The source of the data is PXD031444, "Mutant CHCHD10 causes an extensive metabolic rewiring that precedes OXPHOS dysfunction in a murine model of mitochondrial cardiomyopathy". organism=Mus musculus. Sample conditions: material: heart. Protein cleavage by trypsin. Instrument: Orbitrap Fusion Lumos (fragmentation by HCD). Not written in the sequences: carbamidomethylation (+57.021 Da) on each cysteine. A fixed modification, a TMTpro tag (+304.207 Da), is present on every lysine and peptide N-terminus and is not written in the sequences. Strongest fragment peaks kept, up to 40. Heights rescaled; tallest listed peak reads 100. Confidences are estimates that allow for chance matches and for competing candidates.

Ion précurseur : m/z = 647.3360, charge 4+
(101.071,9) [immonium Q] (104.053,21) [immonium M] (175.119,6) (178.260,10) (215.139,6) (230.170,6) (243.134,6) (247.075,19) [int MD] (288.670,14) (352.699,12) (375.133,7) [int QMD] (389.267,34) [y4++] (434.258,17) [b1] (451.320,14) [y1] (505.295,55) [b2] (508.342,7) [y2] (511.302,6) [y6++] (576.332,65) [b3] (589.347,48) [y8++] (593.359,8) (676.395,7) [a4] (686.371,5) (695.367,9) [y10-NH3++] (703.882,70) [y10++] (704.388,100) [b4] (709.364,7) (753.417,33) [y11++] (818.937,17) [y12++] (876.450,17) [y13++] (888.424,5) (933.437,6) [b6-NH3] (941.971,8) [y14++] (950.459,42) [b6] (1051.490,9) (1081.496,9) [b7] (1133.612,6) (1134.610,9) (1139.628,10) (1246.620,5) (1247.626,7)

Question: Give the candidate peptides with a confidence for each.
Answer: EAAQMDMVNDGVEDLRGK (secure)

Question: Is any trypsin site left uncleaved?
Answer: Missed sites: 1, after R16.

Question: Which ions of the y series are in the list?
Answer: y1, y2, y4, y6, y8, y10, y11, y12, y13 and y14.

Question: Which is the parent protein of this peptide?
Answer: Glutathione S-transferase P 1 (Gstp1, P19157), residues 86 to 103.